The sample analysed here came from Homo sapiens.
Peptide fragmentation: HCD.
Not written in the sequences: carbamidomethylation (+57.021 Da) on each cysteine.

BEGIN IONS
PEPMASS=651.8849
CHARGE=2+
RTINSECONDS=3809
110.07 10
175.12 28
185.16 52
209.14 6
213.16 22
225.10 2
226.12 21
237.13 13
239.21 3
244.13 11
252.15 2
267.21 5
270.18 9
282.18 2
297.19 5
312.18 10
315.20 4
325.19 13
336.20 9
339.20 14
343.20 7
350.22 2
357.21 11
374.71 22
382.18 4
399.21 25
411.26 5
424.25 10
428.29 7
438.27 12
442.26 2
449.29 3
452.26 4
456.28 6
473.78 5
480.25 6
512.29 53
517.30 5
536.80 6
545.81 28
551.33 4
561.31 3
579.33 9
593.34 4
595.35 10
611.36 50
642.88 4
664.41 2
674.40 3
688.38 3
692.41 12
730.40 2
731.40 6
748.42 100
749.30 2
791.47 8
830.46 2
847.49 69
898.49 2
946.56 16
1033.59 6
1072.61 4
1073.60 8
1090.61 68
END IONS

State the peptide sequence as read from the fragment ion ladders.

From precursor m/z 651.8849 and charge 2+, the neutral mass comes to 1301.755 Da.

y series, C-terminal residue first, counted from water plus a proton (19.018):
y1 175.12: +156.10 = R
y2 312.18: +137.06 = H
y3 399.21: +87.03 = S
y4 512.29: +113.08 = L/I
y5 611.36: +99.07 = V
y6 748.42: +137.06 = H
y7 847.49: +99.07 = V
y8 946.56: +99.07 = V
y9 1033.59: +87.03 = S
y10 1090.61: +57.02 = G
Step from the final y ion to the whole peptide (MH+): 212.15 = possibly L/I + V

b series, N-terminal residue first, counted from a proton (1.007):
b2 213.16: +212.15 = possibly L/I + V
b3 270.18: +57.02 = G
b4 357.21: +87.03 = S
b5 456.28: +99.07 = V
b7 692.41: +236.13 = possibly H + V
b8 791.47: +99.06 = V

These singly charged ions give only part of the sequence: [212.15]GSVVHVLSHR. Any L could be I.

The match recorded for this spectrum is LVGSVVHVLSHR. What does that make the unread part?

LV weighs 212.152, for the gap of 212.15.
Whole peptide: calculated 1301.757 Da, measured 1301.755.

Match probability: 0.99
Assignments: y6 748.42 | y7 847.49 | y10 1090.61 | y4 512.29 | a2 185.16 | y5 611.36 | y10(2+) 545.81 | y1 175.12 | y3 399.21 | y6(2+) 374.71 | b2 213.16 | internal VGS-H2O 226.12 | y8 946.56 | b4-H2O 339.20 | internal VH 237.13 | b5-H2O 438.27 | b7 692.41 | internal VGS 244.13 | b4 357.21 | immonium H 110.07 | y11(2+) 595.35 | y2 312.18 | y7(2+) 424.25 | internal VVH 336.20 | b3 270.18 | b8 791.47 | y10-NH3 1073.60 | internal VGSV 343.20 | a5 428.29 | b5 456.28 | y9 1033.59 | y6-NH3 731.40 | y10-H2O(2+) 536.80 | internal VH-CO 209.14 | y9(2+) 517.30 | y8(2+) 473.78 | precursor-H2O(2+) 642.88 | y10-H2O 1072.61 | y3-NH3 382.18 | b7-H2O 674.40 | internal VHVL 449.29 | y7-NH3 830.46 | a7 664.41 | internal SH 225.10 | internal HVL 350.22 | y6-H2O 730.40